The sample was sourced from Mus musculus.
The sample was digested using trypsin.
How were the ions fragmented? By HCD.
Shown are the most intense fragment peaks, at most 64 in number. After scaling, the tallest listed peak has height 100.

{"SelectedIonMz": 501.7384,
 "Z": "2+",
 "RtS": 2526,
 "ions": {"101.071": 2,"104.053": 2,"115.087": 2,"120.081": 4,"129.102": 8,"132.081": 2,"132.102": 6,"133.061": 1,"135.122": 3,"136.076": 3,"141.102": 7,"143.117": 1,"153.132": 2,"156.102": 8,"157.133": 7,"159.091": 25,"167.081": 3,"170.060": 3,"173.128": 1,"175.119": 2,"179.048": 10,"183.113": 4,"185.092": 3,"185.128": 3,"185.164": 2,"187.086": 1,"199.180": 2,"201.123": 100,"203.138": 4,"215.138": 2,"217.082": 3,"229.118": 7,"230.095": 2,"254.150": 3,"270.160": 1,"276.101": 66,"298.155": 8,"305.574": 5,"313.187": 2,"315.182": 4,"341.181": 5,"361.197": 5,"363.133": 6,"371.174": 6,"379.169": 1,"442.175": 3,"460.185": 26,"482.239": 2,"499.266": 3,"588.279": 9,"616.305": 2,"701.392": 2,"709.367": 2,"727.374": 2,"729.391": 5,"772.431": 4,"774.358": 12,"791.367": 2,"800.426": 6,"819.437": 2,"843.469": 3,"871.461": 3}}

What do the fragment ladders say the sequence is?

Precursor record: m/z 501.7384 | charge 2+ | neutral mass 1001.462 Da.

y ladder, read from the C-terminal end, beginning with water plus a proton (19.018):
y1 179.048: +160.030 = C(+57.02)
y2 276.101: +97.053 = P
y3 363.133: +87.032 = S
y4 460.185: +97.052 = P
y5 588.279: +128.094 = K
y6 774.358: +186.079 = W
The last y ion falls 228.11 short of MH+, which corresponds to a gap, perhaps D + L/I, or E + V, or M + P

b series (read from the N-terminus; start 1.007, a proton):
b2 229.118: +228.111 = a gap, perhaps D + L/I, or E + V, or M + P
b? 727.374: +498.256 = residues not identified by this step
MH+ minus water minus the last b ion: 257.08 = a gap, perhaps C(+57.02) + P, or E + Q

From these steps alone: <gap 228.111>WKPSPC(+57.02).

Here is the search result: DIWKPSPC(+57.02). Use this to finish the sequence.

228.111: DI, 228.111 by calculation
Its calculated mass is 1001.464 Da, and the precursor gives 1001.462.

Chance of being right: 99%
Fragment annotation:
159.09	W immonium
167.08	internal-PS-H2O
179.05	y1
185.09	internal-PS
201.12	a2
229.12	b2
276.10	y2
313.19	internal-KPS
315.18	internal-WK
363.13	y3
379.17	y6-NH3++
442.18	y4-H2O
460.19	y4
499.27	internal-WKPS
588.28	y5
709.37	b6-H2O
727.37	b6
774.36	y6